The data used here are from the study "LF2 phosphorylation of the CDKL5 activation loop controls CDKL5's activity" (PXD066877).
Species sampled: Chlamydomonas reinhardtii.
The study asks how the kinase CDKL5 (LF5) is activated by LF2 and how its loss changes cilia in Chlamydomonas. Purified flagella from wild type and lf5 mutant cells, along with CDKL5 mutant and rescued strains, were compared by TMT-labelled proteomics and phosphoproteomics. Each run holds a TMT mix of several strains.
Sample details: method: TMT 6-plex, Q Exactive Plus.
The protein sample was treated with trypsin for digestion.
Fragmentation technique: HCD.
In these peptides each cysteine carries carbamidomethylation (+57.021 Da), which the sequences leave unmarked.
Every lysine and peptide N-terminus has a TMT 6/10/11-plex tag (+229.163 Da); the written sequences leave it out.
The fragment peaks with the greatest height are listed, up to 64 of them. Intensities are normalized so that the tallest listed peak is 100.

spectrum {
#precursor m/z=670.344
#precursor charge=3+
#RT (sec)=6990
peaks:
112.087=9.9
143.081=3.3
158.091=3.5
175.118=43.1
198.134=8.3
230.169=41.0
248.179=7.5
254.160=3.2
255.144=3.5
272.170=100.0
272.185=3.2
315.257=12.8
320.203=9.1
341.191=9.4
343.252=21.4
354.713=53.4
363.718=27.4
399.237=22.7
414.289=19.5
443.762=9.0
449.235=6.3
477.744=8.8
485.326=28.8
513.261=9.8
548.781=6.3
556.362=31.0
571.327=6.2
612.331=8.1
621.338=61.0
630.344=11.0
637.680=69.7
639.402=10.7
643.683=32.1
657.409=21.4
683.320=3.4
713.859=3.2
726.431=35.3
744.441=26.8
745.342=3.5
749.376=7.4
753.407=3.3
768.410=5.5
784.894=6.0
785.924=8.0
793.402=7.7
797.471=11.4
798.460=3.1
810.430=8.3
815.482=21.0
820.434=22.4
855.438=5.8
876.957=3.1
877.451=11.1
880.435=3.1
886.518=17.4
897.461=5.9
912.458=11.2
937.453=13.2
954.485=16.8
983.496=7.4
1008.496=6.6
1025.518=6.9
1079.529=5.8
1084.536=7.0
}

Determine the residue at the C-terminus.
Arginine [R].

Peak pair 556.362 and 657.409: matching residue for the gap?
With a residue mass of 101.048, threonine (T) matches the gap of 101.047.

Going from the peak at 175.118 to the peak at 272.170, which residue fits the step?
Gap of 97.052 observed, consistent with residue mass 97.053 for proline (P).

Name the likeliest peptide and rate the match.
LAAATSAAAGSGGGAARS[Phospho]PR
Confidence in the match: 0.99

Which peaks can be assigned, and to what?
[(175.118, "y(1)"), (272.170, "y(2)"), (343.252, "b(1)"), (414.289, "b(2)"), (485.326, "b(3)"), (556.362, "b(4)"), (657.409, "b(5)"), (744.441, "b(6)"), (815.482, "b(7)"), (886.518, "b(8)"), (785.924, "b(17)(2+)"), (158.091, "y(1)-NH3"), (254.160, "y(2)-H2O"), (255.144, "y(2)-NH3"), (341.191, "y(3)-H3PO4"), (753.407, "y(8)-H3PO4"), (810.430, "y(9)-H3PO4"), (897.461, "y(10)-H3PO4"), (449.235, "y(10)-H3PO4(2+)"), (954.485, "y(11)-H3PO4"), (477.744, "y(11)-H3PO4(2+)"), (1025.518, "y(12)-H3PO4"), (513.261, "y(12)-H3PO4(2+)"), (548.781, "y(13)-H3PO4(2+)"), (713.859, "y(17)-H3PO4(2+)"), (749.376, "y(18)-H3PO4(2+)"), (784.894, "y(19)-H3PO4(2+)"), (639.402, "b(5)-H2O"), (726.431, "b(6)-H2O"), (797.471, "b(7)-H2O"), (820.434, "b(18)-H3PO4(2+)"), (315.257, "a(1)"), (637.680, "precursor-H3PO4(3+)"), (143.081, "int AA"), (112.087, "imm R-NH3"), (230.169, "cleaved tag")]

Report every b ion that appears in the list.
b1, b2, b3, b4, b5, b6, b7, b8 and b17.

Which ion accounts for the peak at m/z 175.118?
Peak m/z 175.118 -> y(1): the last residue (R), charge 1+.